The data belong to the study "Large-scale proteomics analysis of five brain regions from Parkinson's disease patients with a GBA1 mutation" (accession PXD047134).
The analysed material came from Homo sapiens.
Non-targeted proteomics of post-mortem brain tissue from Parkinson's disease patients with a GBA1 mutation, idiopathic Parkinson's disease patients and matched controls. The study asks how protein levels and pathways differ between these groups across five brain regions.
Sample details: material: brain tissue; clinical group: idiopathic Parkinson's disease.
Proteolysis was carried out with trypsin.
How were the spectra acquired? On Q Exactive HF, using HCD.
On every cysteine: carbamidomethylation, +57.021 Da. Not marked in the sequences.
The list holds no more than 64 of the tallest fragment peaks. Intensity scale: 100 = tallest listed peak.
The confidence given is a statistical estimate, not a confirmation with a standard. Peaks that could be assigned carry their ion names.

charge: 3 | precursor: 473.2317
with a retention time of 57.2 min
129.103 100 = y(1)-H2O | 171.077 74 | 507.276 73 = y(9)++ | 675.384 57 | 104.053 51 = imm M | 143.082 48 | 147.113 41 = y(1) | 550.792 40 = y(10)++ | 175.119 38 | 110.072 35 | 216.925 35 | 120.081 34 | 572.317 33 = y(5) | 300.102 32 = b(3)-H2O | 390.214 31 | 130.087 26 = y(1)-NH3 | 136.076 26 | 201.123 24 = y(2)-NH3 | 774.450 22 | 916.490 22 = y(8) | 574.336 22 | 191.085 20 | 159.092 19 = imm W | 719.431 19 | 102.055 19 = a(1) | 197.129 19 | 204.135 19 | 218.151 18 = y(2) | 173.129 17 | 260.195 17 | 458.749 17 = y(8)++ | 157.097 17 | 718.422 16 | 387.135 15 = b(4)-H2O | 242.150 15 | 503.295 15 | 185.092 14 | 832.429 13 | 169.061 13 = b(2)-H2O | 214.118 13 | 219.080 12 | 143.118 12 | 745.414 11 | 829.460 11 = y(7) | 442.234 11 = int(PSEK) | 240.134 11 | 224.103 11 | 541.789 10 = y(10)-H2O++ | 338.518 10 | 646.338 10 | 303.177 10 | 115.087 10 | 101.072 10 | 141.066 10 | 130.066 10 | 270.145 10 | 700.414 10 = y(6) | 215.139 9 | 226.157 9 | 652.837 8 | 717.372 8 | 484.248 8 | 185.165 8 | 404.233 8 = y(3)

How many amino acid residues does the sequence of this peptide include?
A total of 13 residues.

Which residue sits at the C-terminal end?
K, lysine.

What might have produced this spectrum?
EGMSPSEKPAWAK
Probability: 99%

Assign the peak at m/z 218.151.
The peak at m/z 218.151 is y(2): the last 2 residues (AK), charge 1+.

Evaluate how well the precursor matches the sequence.
The theoretical m/z is 473.2309, which gives an error of +1.8 ppm.